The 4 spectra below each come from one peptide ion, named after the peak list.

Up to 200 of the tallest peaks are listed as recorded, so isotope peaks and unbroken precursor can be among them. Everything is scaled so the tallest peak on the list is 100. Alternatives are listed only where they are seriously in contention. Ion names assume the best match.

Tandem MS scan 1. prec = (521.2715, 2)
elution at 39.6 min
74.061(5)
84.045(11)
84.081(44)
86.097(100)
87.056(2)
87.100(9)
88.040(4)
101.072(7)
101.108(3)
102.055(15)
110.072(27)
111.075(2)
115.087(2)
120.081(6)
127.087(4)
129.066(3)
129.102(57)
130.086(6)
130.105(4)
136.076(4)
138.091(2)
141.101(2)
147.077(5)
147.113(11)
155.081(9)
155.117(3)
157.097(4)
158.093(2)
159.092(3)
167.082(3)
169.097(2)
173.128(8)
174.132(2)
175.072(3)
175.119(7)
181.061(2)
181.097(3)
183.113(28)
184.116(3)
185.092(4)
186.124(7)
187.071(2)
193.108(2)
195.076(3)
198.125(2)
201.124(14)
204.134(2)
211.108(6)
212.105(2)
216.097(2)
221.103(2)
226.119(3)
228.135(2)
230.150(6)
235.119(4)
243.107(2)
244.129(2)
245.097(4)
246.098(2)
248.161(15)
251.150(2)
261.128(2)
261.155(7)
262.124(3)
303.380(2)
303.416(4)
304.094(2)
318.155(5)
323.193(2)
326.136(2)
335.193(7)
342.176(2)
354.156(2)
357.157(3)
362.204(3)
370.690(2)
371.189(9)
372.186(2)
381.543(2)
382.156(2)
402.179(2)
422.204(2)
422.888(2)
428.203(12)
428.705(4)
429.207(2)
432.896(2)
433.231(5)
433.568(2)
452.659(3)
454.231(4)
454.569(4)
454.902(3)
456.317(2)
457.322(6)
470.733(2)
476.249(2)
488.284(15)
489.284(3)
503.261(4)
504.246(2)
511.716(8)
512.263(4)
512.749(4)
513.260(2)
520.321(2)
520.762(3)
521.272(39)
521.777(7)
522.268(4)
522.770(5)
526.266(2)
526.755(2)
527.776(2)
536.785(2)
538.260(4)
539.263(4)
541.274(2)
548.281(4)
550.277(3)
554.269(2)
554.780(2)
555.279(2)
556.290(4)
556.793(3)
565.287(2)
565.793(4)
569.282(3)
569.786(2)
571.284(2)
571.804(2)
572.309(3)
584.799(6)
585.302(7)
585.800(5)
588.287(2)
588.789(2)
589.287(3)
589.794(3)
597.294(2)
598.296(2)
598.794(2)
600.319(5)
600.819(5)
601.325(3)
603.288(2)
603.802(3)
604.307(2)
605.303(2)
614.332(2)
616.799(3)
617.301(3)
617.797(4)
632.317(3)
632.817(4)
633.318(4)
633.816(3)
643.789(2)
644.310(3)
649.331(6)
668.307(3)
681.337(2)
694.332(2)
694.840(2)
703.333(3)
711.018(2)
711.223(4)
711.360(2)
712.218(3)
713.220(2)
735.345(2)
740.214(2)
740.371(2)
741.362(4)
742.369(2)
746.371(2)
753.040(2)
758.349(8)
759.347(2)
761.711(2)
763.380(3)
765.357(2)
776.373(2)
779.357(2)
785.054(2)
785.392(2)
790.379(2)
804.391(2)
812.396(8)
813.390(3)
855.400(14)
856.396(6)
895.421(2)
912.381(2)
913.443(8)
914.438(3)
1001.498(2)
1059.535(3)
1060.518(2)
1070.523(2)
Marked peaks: 147.113 -> y1+ +K, 248.161 -> y2+ +T, 362.204 -> y3+ +N, 548.281 -> y4+ +W, 649.331 -> y5+ +T, 812.396 -> y6+ +Y, 913.443 -> y7+ +T, 230.150 -> b2+ +KT, 129.102 -> y1-H2O+, 130.086 -> y1-NH3+, 476.249 -> b4-H2O+, 776.373 -> b6-H2O+, 101.108 -> a1+, 512.263 -> p-H2O++, 521.272 -> p++, 74.061 -> immonium T, 84.081 -> immonium K-NH3, 87.056 -> immonium N, 136.076 -> immonium Y, 159.092 -> immonium W, 130.105 -> y1-H2O+ isotope, 521.777 -> p++ isotope
Peptide matches:
* KTYTWNTK, highly likely, 90%

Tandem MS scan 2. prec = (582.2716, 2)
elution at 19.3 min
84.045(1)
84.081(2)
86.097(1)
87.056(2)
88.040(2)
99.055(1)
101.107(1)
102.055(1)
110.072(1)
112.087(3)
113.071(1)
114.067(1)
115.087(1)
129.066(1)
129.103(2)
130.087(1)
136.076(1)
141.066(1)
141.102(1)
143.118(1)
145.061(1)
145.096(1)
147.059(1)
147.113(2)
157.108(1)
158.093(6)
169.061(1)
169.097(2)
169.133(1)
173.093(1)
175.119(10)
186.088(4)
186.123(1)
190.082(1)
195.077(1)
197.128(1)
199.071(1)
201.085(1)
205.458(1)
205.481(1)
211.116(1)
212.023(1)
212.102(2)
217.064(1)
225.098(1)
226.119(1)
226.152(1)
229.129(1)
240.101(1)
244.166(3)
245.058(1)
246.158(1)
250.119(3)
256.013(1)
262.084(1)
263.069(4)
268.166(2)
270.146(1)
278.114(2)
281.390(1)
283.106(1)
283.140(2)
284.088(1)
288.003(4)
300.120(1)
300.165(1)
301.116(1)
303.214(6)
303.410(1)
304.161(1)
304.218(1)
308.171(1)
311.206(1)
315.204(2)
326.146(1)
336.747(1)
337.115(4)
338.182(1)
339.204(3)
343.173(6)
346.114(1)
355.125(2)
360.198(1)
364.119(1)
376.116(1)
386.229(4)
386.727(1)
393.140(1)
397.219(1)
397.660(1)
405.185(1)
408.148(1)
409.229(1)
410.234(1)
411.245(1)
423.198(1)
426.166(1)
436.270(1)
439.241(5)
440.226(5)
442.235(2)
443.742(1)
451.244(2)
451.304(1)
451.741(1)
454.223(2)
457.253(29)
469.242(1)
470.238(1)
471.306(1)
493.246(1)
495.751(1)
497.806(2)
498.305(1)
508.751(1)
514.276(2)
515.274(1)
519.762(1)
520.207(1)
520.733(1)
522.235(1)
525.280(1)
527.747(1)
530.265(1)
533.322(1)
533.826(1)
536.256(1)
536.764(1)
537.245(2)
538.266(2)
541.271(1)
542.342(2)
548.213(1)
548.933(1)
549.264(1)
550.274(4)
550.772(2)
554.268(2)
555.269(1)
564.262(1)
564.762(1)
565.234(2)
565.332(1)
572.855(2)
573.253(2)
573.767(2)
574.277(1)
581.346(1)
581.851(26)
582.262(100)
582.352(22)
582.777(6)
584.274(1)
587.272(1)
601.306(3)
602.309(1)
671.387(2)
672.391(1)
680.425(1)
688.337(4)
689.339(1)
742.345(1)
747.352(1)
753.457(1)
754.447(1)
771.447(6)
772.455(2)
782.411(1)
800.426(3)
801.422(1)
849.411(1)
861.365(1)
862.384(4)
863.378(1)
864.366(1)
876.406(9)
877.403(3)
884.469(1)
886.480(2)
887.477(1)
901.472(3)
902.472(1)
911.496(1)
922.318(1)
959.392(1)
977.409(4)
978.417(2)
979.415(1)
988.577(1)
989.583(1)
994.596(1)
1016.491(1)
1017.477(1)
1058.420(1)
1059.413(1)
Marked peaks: 147.113 -> y1+ +K, 315.204 -> y3+ +PA, 471.306 -> y4+ +R, 542.342 -> y5+ +A, 671.387 -> y6+ +E, 800.426 -> y7+ +E, 901.472 -> y8+ +T, 451.244 -> y8++, 1016.491 -> y9+ +D, 508.751 -> y9++, 263.069 -> b2+ +M[+15.9949]D, 364.119 -> b3+ +T, 129.103 -> y1-H2O+, 130.087 -> y1-NH3+, 782.411 -> y7-H2O+, 442.235 -> y8-H2O++, 199.071 -> b2-CH4SO+, 245.058 -> b2-H2O+, 300.120 -> b3-CH4SO+, 346.114 -> b3-H2O+, 550.274 -> p-CH4SO++, 573.767 -> p-NH3++, 84.045 -> immonium E-H2O, 84.081 -> immonium K-NH3, 88.040 -> immonium D, 101.107 -> immonium K, 102.055 -> immonium E, 112.087 -> immonium R-NH3, 451.741 -> y8++ isotope, 550.772 -> p-CH4SO++ isotope, 672.391 -> y6+ isotope, 902.472 -> y8+ isotope
Peptide matches:
* M[+15.9949]DTEEARPAK, highly likely, 90%

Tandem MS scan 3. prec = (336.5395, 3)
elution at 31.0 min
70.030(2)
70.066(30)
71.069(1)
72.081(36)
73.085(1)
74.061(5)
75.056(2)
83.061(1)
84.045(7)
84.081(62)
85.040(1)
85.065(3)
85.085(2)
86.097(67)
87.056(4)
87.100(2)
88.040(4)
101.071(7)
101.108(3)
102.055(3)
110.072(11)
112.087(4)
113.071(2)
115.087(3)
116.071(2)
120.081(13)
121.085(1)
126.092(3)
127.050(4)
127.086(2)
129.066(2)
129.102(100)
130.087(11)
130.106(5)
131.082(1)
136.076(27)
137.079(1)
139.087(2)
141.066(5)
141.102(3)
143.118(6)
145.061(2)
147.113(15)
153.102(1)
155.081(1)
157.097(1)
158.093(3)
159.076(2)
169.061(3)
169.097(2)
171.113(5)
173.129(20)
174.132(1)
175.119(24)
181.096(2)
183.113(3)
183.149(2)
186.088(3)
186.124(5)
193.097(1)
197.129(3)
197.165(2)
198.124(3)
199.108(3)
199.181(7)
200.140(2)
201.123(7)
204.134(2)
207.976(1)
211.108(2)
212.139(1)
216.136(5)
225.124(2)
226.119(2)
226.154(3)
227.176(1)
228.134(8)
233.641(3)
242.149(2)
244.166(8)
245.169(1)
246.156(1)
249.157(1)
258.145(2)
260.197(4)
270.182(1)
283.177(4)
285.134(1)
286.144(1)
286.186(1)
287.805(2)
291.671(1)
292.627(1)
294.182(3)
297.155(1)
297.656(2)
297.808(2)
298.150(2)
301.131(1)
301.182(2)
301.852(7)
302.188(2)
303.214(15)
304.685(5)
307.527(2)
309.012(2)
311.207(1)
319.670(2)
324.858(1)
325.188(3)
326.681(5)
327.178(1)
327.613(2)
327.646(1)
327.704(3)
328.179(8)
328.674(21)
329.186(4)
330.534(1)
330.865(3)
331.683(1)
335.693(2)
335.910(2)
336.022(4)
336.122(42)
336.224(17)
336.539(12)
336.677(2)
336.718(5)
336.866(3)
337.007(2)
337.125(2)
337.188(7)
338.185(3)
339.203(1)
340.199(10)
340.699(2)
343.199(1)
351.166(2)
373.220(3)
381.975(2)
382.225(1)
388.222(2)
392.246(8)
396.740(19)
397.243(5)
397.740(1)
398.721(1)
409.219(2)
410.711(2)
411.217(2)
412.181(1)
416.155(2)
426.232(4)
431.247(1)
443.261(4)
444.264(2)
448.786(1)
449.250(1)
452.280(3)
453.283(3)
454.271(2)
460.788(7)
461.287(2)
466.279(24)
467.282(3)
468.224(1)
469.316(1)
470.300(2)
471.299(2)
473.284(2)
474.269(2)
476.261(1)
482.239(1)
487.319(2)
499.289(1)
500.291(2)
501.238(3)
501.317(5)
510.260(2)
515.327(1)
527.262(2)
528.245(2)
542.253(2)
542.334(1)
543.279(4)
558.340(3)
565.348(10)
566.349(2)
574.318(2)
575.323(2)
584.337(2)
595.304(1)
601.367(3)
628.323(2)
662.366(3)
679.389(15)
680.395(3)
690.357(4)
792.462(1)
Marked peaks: 175.119 -> y1+ +R, 303.214 -> y2+ +K, 466.279 -> y3+ +Y, 233.641 -> y3++, 565.348 -> y4+ +V, 283.177 -> y4++, 679.389 -> y5+ +N, 340.199 -> y5++, 396.740 -> y6++ +I, 460.788 -> y7++ +K, 307.527 -> y7+++, 216.136 -> b2+ +SK, 443.261 -> b4+ +IN, 542.334 -> b5+ +V, 158.093 -> y1-NH3+, 286.186 -> y2-NH3+, 449.250 -> y3-NH3+, 662.366 -> y5-NH3+, 331.683 -> y5-NH3++, 452.280 -> y7-NH3++, 198.124 -> b2-H2O+, 199.108 -> b2-NH3+, 311.207 -> b3-H2O+, 426.232 -> b4-NH3+, 330.534 -> p-H2O+++, 330.865 -> p-NH3+++, 336.539 -> p+++, 72.081 -> immonium V, 84.081 -> immonium K-NH3, 86.097 -> immonium L/I, 87.056 -> immonium N, 101.108 -> immonium K, 112.087 -> immonium R-NH3, 136.076 -> immonium Y, 73.085 -> immonium V isotope, 85.085 -> immonium K-NH3 isotope, 87.100 -> immonium L/I isotope, 137.079 -> immonium Y isotope, 340.699 -> y5++ isotope, 397.243 -> y6++ isotope, 444.264 -> b4+ isotope, 461.287 -> y7++ isotope, 467.282 -> y3+ isotope, 566.349 -> y4+ isotope, 680.395 -> y5+ isotope
Peptide matches:
* SKINVYKR, almost certain, 99%

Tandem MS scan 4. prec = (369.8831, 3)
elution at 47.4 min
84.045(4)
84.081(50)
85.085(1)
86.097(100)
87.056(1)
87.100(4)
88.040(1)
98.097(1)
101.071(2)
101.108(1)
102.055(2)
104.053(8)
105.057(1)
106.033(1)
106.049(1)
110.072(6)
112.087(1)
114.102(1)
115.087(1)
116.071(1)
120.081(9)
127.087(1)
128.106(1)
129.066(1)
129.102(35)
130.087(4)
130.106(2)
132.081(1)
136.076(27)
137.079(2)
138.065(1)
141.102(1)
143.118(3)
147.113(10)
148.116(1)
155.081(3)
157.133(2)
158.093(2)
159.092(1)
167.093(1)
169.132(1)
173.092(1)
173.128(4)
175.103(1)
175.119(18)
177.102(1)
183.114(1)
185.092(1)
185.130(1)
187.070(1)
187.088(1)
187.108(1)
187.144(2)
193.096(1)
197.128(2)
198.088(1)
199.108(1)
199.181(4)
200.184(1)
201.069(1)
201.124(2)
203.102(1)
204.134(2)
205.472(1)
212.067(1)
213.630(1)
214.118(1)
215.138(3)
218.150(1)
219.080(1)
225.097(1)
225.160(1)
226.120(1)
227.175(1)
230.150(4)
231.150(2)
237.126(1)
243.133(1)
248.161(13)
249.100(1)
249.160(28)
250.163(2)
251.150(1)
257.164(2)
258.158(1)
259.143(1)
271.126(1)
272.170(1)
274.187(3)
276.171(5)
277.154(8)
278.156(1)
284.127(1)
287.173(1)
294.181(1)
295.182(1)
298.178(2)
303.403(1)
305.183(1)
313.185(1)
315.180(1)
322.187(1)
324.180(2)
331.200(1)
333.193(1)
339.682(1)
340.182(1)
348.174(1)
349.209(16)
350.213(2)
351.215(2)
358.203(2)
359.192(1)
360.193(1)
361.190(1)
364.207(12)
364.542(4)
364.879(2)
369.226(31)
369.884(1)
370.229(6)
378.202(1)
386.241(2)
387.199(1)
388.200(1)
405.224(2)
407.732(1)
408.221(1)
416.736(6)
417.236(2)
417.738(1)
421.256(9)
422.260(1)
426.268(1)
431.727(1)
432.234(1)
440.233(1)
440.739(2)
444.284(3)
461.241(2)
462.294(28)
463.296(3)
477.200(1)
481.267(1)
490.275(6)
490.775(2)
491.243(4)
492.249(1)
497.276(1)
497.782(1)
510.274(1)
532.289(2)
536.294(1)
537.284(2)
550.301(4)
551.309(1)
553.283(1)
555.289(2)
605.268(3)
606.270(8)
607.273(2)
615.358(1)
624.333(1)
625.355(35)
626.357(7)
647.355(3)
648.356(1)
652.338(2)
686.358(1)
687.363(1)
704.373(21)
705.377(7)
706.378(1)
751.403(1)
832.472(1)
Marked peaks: 175.119 -> y1+ +R, 274.187 -> y2+ +V, 421.256 -> y3+ +F, 550.301 -> y4+ +E, 647.355 -> y5+ +P, 324.180 -> y5++, 704.373 -> y6+ +G, 832.472 -> y7+ +K, 416.736 -> y7++, 490.275 -> y8++ +F, 276.171 -> b2+ +KF, 231.150 -> b4++ +KG, 158.093 -> y1-NH3+, 257.164 -> y2-NH3+, 532.289 -> y4-H2O+, 315.180 -> y5-H2O++, 686.358 -> y6-H2O+, 407.732 -> y7-H2O++, 408.221 -> y7-NH3++, 481.267 -> y8-H2O++, 258.158 -> b2-H2O+, 259.143 -> b2-NH3+, 101.108 -> a1+, 364.207 -> p-NH3+++, 369.884 -> p+++, 84.045 -> immonium E-H2O, 84.081 -> immonium K-NH3, 102.055 -> immonium E, 112.087 -> immonium R-NH3, 120.081 -> immonium F, 85.085 -> immonium K-NH3 isotope, 364.542 -> p-NH3+++ isotope, 364.879 -> p-NH3+++ 2nd isotope, 417.236 -> y7++ isotope, 417.738 -> y7++ 2nd isotope, 422.260 -> y3+ isotope, 490.775 -> y8++ isotope, 551.309 -> y4+ isotope, 648.356 -> y5+ isotope, 687.363 -> y6-H2O+ isotope, 705.377 -> y6+ isotope, 706.378 -> y6+ 2nd isotope
Peptide matches:
* KFKGPEFVR, almost certain, 99%

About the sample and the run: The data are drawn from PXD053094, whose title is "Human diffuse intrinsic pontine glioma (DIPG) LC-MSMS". Derived from Homo sapiens. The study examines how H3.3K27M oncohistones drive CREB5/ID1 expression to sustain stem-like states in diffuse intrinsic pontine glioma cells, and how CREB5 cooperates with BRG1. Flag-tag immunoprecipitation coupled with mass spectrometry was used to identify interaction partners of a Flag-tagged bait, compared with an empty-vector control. Proteins were digested with trypsin. Precursors were fragmented using HCD; instrument: Q Exactive HF.